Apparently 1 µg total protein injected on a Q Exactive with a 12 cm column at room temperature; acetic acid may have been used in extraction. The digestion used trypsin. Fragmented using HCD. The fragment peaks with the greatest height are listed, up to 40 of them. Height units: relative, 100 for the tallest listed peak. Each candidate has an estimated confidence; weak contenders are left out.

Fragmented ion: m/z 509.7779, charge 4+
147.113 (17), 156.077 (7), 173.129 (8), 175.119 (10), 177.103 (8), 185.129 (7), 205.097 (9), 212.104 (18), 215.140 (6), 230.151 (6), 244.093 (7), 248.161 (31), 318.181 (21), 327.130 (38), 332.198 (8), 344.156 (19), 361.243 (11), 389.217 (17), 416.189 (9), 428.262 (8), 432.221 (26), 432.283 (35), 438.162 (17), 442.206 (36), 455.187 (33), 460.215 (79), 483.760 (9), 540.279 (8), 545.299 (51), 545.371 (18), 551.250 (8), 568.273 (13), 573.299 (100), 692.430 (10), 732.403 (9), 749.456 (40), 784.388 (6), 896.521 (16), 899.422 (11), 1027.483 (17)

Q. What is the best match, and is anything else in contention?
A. RDTSLPNDQLFGFLAITK
Confidence in the match: 0.99
Alternative assignments: -

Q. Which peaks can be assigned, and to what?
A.
- y1, 147.11
- internal-FG-CO, 177.10
- internal-LA, 185.13
- internal-FG, 205.10
- internal-PN, 212.10
- internal-IT, 215.14
- y2-H2O, 230.15
- internal-DQ, 244.09
- y2, 248.16
- internal-LFG, 318.18
- internal-PND, 327.13
- internal-FLA, 332.20
- y3, 361.24
- internal-QLF, 389.22
- a4, 432.22
- y4, 432.28
- b4-H2O, 442.21
- internal-PNDQ, 455.19
- b4, 460.22
- y5, 545.37
- internal-PNDQL, 568.27
- b5, 573.30
- y6, 692.43
- y13(2+), 732.40
- y7, 749.46
- b7, 784.39
- y8, 896.52
- b8, 899.42
- b9, 1027.48

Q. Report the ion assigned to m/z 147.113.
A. You are looking at y1 at m/z 147.113, which corresponds to the last residue (K), charge 1+.

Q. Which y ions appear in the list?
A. y1, y2, y3, y4, y5, y6, y7, y8 and y13.

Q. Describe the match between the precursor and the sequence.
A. m/z (calc) = 509.7757; error = +4.2 ppm.

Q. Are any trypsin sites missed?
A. Missed cleavages: 1; C-terminal to R1.